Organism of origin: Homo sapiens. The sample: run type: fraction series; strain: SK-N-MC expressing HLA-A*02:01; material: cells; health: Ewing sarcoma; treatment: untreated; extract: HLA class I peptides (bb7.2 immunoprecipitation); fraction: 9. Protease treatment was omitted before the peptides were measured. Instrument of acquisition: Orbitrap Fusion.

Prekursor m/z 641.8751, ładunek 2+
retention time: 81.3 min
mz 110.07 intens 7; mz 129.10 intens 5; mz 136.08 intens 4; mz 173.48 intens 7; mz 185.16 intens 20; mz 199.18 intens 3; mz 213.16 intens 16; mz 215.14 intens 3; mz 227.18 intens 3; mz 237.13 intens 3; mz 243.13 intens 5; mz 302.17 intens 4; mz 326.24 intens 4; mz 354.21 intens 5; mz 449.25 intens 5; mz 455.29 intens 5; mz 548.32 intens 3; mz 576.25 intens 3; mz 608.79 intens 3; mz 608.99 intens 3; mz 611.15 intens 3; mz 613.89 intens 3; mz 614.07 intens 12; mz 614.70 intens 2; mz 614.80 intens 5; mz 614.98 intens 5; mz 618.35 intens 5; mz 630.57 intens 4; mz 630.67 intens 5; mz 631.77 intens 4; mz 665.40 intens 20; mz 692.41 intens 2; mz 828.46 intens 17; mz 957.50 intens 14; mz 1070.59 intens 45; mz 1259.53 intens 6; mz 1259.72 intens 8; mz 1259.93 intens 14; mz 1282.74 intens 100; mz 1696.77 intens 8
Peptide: VIIEYPTLHVV (confidence 99%)
Calculated monoisotopic mass: 1281.7333 Da
Precursor error: +1.8 ppm
Explained intensity: 73%
Backbone bonds with an ion: 5 of 10
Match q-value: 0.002
Taxon: Homo sapiens
Observed mass: 1281.736 Da
Peak assignments: 354.21 (y3), 665.40 (y6), 828.46 (y7), 957.50 (y8), 1070.59 (y9), 213.16 (b2), 326.24 (b3), 455.29 (b4), 618.35 (b5), 185.16 (a2), 1282.74 (precursor), 199.18 (internal-II-CO), 215.14 (internal-TL), 227.18 (internal-II), 237.13 (internal-HV), 243.13 (internal-IE), 449.25 (internal-PTLH), 548.32 (internal-PTLHV), 110.07 (H immonium), 136.08 (Y immonium)